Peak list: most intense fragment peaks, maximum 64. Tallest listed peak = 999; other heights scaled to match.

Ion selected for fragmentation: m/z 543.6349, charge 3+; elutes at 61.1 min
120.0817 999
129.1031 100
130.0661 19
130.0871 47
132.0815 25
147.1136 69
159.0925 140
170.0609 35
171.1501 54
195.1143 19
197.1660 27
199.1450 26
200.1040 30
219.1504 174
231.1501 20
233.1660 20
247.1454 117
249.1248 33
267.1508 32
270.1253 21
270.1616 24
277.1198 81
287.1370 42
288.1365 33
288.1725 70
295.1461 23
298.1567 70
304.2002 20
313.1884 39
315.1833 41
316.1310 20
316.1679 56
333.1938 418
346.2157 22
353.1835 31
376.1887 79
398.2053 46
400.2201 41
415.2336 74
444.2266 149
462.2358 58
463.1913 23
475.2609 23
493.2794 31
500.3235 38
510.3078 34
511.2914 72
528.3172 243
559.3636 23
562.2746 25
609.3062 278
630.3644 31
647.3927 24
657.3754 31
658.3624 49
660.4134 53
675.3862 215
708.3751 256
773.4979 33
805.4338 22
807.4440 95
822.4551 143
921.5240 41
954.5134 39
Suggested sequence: KSAQLFFVVFEWK (very strong, 99%)
Modifications: none
Formula: C82H117N17O18
Calculated monoisotopic mass: 1627.8762 Da
Share of listed intensity explained: 88%
Backbone bonds with an ion: 9 of 12
Protein match: Proton-activated chloride channel (PACC1, Q9H813)
Position in protein: 276-288
Residues whose order the peaks leave open: K1-Q4
Interpreted peaks:
ion	m/z
y1 +K	147.11
y2 +W	333.19
y3 +E	462.24
y4 +F	609.31
y5 +V	708.38
y6 +V	807.44
y7 +F	954.51
b4	415.23
b5 +L	528.32
b6 +F	675.39
b7 +F	822.46
b8 +V	921.52
y1-H2O	129.10
y1-NH3	130.09
y2-H2O	315.18
y2-NH3	316.17
y3-H2O	444.23
b4-NH3	398.21
b5-H2O	510.31
b5-NH3	511.29
b6-H2O	657.38
b6-NH3	658.36
b7-NH3	805.43
a5	500.32
a6	647.39
internal VV-CO	171.15
internal VV	199.15
internal AQ	200.10
internal FV-CO	219.15
internal FV	247.15
internal FE-CO	249.12
internal FF-CO	267.15
internal FE	277.12
internal SAQ	287.14
internal EW-CO	288.14
internal FF	295.15
internal AQL	313.19
internal EW	316.13
internal FVV	346.22
internal VFE	376.19
internal SAQL	400.22
internal VVFE	475.26
Imm-F	120.08
Imm-W	159.09

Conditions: Sample source (organism): Homo sapiens. Enzyme used for proteolysis: trypsin. The technique used to fragment the peptides was HCD.